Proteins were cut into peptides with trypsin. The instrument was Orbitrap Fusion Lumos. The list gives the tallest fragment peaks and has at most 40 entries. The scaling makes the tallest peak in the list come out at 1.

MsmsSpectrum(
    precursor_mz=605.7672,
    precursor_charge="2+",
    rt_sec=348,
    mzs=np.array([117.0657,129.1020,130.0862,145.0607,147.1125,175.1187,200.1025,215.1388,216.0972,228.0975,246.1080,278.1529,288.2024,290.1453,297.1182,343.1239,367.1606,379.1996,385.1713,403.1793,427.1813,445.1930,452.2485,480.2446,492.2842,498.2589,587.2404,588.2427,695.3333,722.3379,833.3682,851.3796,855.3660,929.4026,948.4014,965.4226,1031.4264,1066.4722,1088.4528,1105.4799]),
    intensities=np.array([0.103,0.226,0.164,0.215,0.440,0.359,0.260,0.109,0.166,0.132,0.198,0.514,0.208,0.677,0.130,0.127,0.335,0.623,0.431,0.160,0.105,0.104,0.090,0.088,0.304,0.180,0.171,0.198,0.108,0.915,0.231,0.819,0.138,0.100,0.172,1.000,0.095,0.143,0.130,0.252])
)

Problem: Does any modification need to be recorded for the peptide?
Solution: No reportable modification.

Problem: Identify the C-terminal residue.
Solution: That is lysine (K).

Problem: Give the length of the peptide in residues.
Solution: It has 11 residues.

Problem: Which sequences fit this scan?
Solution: SGTNEDDLTMK
How sure: 0.99

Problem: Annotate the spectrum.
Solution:
* 147.1125 = y1
* 278.1529 = y2
* 379.1996 = y3
* 492.2842 = y4
* 722.3379 = y6
* 851.3796 = y7
* 965.4226 = y8
* 1066.4722 = y9
* 145.0607 = b2
* 246.1080 = b3
* 129.1020 = y1-H2O
* 130.0862 = y1-NH3
* 833.3682 = y7-H2O
* 948.4014 = y8-NH3
* 1105.4799 = y10-H2O
* 228.0975 = b3-H2O
* 343.1239 = b4-NH3
* 117.0657 = a2
* 215.1388 = int(LT)
* 216.0972 = int(TN)
* 445.1930 = int(DDLT)

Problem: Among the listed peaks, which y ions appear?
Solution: y1, y2, y3, y4, y6, y7, y8 and y9.

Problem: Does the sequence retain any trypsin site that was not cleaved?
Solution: Zero missed sites.

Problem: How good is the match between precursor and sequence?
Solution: The theoretical value, m/z 605.7664, yields a relative error of +1.3 ppm.

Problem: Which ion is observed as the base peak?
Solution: The peak at m/z 965.4226 is the ion y8, which here means the last 8 residues (NEDDLTMK), charge 1+.